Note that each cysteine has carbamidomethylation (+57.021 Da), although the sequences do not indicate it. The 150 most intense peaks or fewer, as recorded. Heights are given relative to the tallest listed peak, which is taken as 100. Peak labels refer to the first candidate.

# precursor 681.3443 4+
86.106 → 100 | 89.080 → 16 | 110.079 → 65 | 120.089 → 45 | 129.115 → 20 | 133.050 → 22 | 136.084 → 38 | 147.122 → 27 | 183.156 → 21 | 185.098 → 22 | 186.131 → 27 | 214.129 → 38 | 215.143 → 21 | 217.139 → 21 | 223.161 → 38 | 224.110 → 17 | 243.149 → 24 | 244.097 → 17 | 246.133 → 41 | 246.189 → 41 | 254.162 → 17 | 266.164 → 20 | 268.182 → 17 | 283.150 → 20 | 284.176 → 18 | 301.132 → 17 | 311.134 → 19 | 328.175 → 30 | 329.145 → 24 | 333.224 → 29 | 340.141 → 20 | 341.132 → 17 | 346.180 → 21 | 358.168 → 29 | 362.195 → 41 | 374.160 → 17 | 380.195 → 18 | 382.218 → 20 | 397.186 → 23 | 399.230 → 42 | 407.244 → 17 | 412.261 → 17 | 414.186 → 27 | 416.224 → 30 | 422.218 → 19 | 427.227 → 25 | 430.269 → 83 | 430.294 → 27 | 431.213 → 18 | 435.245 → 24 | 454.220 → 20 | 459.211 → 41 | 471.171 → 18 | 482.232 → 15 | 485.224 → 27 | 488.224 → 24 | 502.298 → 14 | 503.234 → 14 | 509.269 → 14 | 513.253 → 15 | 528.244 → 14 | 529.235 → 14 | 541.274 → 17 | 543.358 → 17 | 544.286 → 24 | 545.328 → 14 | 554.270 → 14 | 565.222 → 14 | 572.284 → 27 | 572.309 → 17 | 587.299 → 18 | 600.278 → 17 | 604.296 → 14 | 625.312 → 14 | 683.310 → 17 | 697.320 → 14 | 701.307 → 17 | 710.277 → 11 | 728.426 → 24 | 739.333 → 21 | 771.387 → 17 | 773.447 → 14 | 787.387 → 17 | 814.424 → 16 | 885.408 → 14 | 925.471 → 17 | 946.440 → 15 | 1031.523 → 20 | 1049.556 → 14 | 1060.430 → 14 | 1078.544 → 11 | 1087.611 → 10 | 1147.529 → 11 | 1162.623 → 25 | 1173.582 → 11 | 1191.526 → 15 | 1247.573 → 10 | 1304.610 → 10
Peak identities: 246.189 [y2 +VK], 333.224 [y3 +S], 430.269 [y4 +P], 543.358 [y5 +I], 773.447 [y7 +ET], 1049.556 [y9 +EF], 1162.623 [y10 +I], 1304.610 [y23^2], 328.175 [b4], 427.227 [b5 +V], 771.387 [b8 +CLA], 412.261 [y4-H2O], 1031.523 [y9-H2O], 311.134 [b4-NH3], 683.310 [b7-NH3], 186.131 [a3]
Leading candidate: GGVNVCLASMLTGYHIEFETIPSVK 0.90
Modified residues: only the fixed ones
Elemental formula: C121H192N30O37S2
Precursor mass error: -0.9 ppm
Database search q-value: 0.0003
Protein match: Transcription termination/antitermination protein NusA (nusA, P55977)
Protein positions: 346-370
Protein's organism: Helicobacter pylori
Precursor neutral mass: 2721.348 Da

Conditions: The study profiles the whole proteomes of 7 Helicobacter pylori strains by LC-MS/MS. It searches the data against a non-redundant tryptic peptide database built from 52 sequenced H. pylori genomes, so that strains without a sequenced genome can also be analysed. Strains are clustered by proteome profile and compared with genome-based clustering, and phosphorylation sites are identified. Conditions of this sample: organism: Helicobacter pylori. The digesting enzyme was trypsin.